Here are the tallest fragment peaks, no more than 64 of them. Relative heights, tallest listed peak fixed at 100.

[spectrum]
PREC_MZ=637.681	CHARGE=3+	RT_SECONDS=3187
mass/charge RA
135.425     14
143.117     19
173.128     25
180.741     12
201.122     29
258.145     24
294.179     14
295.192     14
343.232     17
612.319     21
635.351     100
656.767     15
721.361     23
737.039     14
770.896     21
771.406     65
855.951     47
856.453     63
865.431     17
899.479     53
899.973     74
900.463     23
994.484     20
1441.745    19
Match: LSGIVAFTKETEPPFFK
How sure: secure
Mods: none | Molecular formula: C92H139N19O25 | Calculated mass: 1910.0190 Da | Matched intensity: 74% | Bond coverage: 10 of 16 | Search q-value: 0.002 | Observed mass: 1910.021 Da | Order taken from the database: A6-F7, T8-K9, T11-E12, P13-F15, F16-K17
Ions assigned: [(173.128, "a2"), (201.122, "b2"), (258.145, "b3"), (294.179, "y2"), (612.319, "y10^2+"), (635.351, "y5"), (721.361, "y12^2+"), (770.896, "y13^2+"), (855.951, "y15^2+"), (856.453, "y15^2+ iso1"), (865.431, "y7"), (899.479, "y16^2+"), (899.973, "y16^2+ iso1"), (994.484, "y8"), (1441.745, "y12")]

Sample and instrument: Venom (10 µg) reduced, alkylated, digested with trypsin/Glu-C/chymotrypsin at high and low ratios (MELD), pooled; nanoLC (HSS T3 C18) on Q Exactive Plus, positive mode, Top12 DDA. Conditions of this sample: organism: Tityus metuendus; material: crude soluble venom; extract: multi-enzymatic limited digestion (trypsin, Glu-C, chymotrypsin); method: nanoLC-MS/MS, Q Exactive Plus, positive mode, DDA Top12. Note that fragmentation was by HCD.